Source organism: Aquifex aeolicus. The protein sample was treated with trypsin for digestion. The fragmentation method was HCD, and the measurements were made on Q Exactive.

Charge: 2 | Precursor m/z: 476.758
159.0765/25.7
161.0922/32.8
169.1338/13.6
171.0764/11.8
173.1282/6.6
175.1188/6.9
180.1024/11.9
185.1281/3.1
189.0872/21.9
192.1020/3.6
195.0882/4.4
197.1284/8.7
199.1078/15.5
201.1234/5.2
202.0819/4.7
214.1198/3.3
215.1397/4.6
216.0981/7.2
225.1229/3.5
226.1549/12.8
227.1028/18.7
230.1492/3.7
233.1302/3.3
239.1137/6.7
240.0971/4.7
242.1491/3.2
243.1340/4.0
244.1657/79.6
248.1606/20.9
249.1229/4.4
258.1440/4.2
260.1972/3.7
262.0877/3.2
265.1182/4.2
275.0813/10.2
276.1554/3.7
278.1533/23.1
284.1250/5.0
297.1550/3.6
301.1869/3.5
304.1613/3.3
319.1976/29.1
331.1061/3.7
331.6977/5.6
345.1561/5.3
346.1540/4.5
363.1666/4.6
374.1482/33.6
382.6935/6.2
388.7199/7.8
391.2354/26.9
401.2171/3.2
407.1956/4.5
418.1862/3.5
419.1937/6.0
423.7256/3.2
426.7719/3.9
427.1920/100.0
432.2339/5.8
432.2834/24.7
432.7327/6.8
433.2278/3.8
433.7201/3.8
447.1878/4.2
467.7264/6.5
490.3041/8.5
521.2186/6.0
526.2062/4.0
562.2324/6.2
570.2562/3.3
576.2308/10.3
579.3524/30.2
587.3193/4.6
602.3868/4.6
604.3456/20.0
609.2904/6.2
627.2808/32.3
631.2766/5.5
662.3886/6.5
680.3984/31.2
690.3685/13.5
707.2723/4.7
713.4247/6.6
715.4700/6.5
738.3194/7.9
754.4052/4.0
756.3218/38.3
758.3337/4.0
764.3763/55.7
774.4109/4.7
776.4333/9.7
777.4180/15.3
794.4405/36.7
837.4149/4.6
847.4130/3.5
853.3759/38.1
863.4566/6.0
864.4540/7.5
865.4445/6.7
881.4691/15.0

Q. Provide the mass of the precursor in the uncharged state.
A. Neutral mass = 2 × (m/z − 1.00728) = 951.501 Da.

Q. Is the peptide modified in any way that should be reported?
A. None.

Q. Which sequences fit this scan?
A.
  ASNTFLATK - 99%

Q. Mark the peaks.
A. 159.0765 b2 | 230.1492 y2-H2O | 248.1606 y2 | 301.1869 y3-H2O | 319.1976 y3 | 331.6977 y6-H2O++ | 345.1561 internal-NTF-H2O | 363.1666 internal-NTF | 388.7199 y7-H2O++ | 432.2339 y8-H2O++ | 432.2834 y4 | 579.3524 y5 | 662.3886 y6-H2O | 680.3984 y6 | 776.4333 y7-H2O | 777.4180 y7-NH3 | 794.4405 y7 | 863.4566 y8-H2O | 864.4540 y8-NH3 | 881.4691 y8

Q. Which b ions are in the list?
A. b2.

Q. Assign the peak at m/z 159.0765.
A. For m/z 159.0765, the assignment is b2: the first 2 residues (AS), charge 1+.